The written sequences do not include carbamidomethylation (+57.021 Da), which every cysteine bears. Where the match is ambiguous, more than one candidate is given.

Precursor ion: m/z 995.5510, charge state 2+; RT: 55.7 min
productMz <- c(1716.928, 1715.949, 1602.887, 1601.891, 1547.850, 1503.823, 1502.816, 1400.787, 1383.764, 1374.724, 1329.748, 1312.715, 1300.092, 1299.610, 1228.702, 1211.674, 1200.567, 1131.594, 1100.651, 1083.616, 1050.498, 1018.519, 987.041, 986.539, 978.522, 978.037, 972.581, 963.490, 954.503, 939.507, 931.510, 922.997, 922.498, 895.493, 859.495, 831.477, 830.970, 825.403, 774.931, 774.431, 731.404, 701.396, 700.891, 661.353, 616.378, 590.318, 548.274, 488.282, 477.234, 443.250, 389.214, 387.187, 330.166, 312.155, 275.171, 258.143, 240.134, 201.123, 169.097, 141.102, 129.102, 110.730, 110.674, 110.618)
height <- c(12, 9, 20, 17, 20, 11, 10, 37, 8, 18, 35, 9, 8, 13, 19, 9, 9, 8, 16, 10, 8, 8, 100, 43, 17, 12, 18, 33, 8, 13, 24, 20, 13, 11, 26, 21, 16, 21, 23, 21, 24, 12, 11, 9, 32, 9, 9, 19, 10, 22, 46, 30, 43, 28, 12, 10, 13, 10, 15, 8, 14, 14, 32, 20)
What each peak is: 275.171 [y2 +QK] | 389.214 [y3 +N] | 488.282 [y4 +V] | 616.378 [y5 +K] | 731.404 [y6 +D] | 859.495 [y7 +K] | 972.581 [y8 +L] | 1228.702 [y10 +QQ] | 1329.748 [y11 +T] | 1400.787 [y12 +A] | 700.891 [y12++] | 1547.850 [y13 +F] | 774.431 [y13++] | 830.970 [y14++ +L] | 895.493 [y15++ +E] | 201.123 [b2 +LS] | 330.166 [b3 +E] | 443.250 [b4 +L] | 590.318 [b5 +F] | 661.353 [b6 +A] | 1018.519 [b9 +TQQ] | 1131.594 [b10 +L] | 1374.724 [b12 +KD] | 1502.816 [b13 +K] | 1601.891 [b14 +V] | 922.498 [b16++ +NQ] | 129.102 [y1-H2O] | 258.143 [y2-NH3] | 1083.616 [y9-NH3] | 1211.674 [y10-NH3] | 1312.715 [y11-NH3] | 1383.764 [y12-NH3] | 312.155 [b3-H2O] | 986.539 [prec-H2O++] | 987.041 [prec-NH3++] | 477.234 [int(SELF)] | 701.396 [y12++ M+1] | 774.931 [y13++ M+1] | 831.477 [y14++ M+1] | 922.997 [b16++ M+1] | 1503.823 [b13 M+1] | 1602.887 [b14 M+1]
Call: LSELFATQQLKDKVNQK
Probability correct: 99%
Lower-ranked matches: none close
Modifications: none
Elemental formula: C88H148N24O28
Theoretical neutral mass: 1989.0895 Da
Error: -1.0 ppm
Bonds covered: 14 of 16
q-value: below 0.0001
Neutral mass: 1989.087 Da

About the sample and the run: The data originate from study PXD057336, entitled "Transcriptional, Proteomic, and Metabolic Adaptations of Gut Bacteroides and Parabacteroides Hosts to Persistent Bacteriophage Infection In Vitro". Digestion was done with trypsin. Mass spectrometer: Orbitrap Exploris 480. Fragmentation method: HCD.